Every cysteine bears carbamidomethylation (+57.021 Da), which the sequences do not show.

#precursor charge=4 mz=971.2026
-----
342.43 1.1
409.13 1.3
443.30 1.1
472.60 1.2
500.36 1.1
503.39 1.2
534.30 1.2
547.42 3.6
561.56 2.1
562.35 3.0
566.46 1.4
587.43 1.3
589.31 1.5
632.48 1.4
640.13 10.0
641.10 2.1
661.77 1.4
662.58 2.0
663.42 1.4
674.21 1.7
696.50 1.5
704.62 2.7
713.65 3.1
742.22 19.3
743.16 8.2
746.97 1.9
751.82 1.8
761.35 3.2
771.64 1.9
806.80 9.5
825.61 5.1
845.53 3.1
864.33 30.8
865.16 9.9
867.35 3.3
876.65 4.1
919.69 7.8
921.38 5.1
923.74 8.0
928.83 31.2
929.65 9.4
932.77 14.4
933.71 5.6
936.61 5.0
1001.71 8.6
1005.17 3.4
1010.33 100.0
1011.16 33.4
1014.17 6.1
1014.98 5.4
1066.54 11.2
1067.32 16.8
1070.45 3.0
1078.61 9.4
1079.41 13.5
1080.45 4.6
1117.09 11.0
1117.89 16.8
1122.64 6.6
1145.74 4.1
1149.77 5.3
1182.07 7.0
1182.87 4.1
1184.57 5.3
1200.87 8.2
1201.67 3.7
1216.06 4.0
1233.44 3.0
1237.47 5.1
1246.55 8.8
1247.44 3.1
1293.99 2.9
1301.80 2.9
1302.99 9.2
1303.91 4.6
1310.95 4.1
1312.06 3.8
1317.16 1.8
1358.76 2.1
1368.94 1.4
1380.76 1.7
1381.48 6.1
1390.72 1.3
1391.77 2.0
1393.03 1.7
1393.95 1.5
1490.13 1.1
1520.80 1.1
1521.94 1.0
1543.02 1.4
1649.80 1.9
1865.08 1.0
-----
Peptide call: FKVGESSEDVALEEETIYEN(+0.98)EGFRPYAEDTLSAR
How sure: likely, 65%
Other candidates: FKVGESSEDVALEEETIYENEGFR(+0.98)PYAEDTLSAR, unlikely, 5%
Neutral mass: 3880.781 Da
Fragment matches, taking the likeliest candidate:
- 547.42: y5
- 1122.64: y10
- 640.13: y11++
- 713.65: y12++
- 742.22: y13++
- 806.80: y14++
- 928.83: y16++
- 1010.33: y17++
- 1066.54: y18++
- 1117.09: y19++
- 1246.55: y21++
- 1310.95: y22++
- 561.56: b5
- 1149.77: b11
- 1391.77: b13
- 932.77: b17++
- 1014.17: b18++
- 1200.87: b21++
- 1302.99: b23++
- 845.53: y8-NH3
- 1301.80: y22-H2O++
- 923.74: b17-H2O++
- 1005.17: b18-H2O++
- 864.33: b8 or y15++
- 1078.61: b10 or b19++

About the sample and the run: Sample origin: Homo sapiens. The sample: strain: MDA-MB-231; material: cells; extract: avidin pulldown of biotinylated proteins. For digestion, trypsin was used. Instrument used: LTQ Orbitrap Velos. MS2 resolution: low (0.5 m/z tolerance).